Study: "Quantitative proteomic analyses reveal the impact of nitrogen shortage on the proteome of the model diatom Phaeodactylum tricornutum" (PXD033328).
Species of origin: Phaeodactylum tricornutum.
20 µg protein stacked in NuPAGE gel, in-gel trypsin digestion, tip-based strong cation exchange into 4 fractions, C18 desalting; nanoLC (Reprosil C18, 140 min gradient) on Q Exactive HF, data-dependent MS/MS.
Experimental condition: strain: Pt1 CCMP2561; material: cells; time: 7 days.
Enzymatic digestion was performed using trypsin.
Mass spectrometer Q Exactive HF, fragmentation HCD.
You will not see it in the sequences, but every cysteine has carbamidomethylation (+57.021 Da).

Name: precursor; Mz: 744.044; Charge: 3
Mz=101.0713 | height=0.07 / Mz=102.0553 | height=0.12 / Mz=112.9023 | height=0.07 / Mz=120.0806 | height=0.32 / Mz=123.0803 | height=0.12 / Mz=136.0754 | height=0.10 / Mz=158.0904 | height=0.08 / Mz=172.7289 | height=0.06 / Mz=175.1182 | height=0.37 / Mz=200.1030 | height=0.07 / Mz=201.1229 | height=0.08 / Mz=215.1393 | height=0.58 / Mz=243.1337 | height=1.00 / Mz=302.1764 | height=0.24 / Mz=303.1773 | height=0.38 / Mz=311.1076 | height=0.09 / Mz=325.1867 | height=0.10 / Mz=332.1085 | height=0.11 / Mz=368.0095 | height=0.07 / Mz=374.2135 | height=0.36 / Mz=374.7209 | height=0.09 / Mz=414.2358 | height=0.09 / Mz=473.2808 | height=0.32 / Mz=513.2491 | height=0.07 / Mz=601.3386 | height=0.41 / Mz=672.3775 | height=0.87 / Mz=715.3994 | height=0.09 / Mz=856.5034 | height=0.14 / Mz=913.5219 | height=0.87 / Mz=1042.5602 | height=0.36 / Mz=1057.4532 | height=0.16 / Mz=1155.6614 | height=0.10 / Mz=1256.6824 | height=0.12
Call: IEISDEDTATLEGLAAQVAGAR (prob. 99%)
Formula: C93H156N26O37
Calculated monoisotopic mass: 2229.1125 Da
From protein: NADP-dependent oxidoreductase domain-containing protein (PTTT1_LOCUS47047, A0A8J9X6H8)
Location: 201-222
Peak labels:
Mz=101.0713 | height=0.07 | id=immonium Q / Mz=102.0553 | height=0.12 | id=immonium E / Mz=112.9023 | height=0.07 | id=? / Mz=120.0806 | height=0.32 | id=? / Mz=123.0803 | height=0.12 | id=? / Mz=136.0754 | height=0.10 | id=? / Mz=158.0904 | height=0.08 | id=y1-NH3 / Mz=172.7289 | height=0.06 | id=? / Mz=175.1182 | height=0.37 | id=y1 / Mz=200.1030 | height=0.07 | id=internal AQ / Mz=201.1229 | height=0.08 | id=internal IS / Mz=215.1393 | height=0.58 | id=a2 / Mz=243.1337 | height=1.00 | id=b2 / Mz=302.1764 | height=0.24 | id=? / Mz=303.1773 | height=0.38 | id=y3 / Mz=311.1076 | height=0.09 | id=? / Mz=325.1867 | height=0.10 | id=? / Mz=332.1085 | height=0.11 | id=internal SDE / Mz=368.0095 | height=0.07 | id=? / Mz=374.2135 | height=0.36 | id=y4 / Mz=374.7209 | height=0.09 | id=? / Mz=414.2358 | height=0.09 | id=? / Mz=473.2808 | height=0.32 | id=y5 / Mz=513.2491 | height=0.07 | id=? / Mz=601.3386 | height=0.41 | id=y6 / Mz=672.3775 | height=0.87 | id=y7 / Mz=715.3994 | height=0.09 | id=? / Mz=856.5034 | height=0.14 | id=y9 / Mz=913.5219 | height=0.87 | id=y10 / Mz=1042.5602 | height=0.36 | id=y11 / Mz=1057.4532 | height=0.16 | id=b10-H2O / Mz=1155.6614 | height=0.10 | id=? / Mz=1256.6824 | height=0.12 | id=y13